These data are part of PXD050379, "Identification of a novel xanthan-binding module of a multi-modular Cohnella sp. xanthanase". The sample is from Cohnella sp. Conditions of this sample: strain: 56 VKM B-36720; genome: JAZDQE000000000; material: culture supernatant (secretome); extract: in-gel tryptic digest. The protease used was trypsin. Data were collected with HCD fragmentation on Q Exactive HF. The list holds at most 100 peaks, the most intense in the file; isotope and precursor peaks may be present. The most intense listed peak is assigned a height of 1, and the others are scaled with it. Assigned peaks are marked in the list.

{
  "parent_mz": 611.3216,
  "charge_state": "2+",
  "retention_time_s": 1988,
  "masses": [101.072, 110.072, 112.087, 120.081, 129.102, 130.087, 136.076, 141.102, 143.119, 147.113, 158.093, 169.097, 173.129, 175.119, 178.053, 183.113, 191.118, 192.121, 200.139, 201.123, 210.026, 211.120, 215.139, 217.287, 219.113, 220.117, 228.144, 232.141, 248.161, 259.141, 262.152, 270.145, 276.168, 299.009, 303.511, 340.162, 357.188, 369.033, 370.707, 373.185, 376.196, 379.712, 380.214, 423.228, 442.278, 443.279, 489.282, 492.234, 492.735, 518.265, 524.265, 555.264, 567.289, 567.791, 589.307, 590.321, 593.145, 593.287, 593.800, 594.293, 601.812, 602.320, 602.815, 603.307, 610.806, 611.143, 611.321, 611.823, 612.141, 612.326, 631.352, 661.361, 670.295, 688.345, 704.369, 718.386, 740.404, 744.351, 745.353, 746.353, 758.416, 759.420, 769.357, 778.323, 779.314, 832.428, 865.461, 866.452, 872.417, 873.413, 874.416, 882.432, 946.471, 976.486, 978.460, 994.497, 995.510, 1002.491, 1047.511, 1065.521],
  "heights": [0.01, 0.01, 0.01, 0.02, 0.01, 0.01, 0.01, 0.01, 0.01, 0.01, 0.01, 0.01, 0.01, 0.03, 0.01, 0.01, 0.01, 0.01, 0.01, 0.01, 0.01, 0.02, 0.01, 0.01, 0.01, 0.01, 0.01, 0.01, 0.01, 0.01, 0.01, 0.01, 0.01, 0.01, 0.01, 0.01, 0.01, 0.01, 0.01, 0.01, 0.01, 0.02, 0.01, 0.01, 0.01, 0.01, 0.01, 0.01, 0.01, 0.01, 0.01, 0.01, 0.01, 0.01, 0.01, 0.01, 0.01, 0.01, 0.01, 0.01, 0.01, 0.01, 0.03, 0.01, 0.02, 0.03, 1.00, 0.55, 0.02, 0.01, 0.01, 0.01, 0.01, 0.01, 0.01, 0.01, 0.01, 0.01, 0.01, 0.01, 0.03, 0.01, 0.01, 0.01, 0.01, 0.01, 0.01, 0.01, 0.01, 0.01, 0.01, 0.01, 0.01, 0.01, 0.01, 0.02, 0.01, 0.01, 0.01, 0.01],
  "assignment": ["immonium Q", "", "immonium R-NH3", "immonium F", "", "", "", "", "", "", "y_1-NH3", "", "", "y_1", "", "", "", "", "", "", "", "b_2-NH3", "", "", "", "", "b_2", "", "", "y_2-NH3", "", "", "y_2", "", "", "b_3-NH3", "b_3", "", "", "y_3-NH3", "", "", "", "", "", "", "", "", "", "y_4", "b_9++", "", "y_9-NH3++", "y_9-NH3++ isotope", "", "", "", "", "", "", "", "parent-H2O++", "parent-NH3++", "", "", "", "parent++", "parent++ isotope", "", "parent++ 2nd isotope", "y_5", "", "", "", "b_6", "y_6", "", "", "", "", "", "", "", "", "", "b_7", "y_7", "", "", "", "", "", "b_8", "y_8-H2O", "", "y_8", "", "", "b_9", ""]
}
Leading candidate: AREFSLQNTR
Confidence: 99%
Mods: none; Molecular formula: C51H84N18O17; Share of listed intensity explained: 76%; Bonds covered: 8 of 9; Precursor neutral mass: 1220.629 Da; Order taken from the database: A1-R2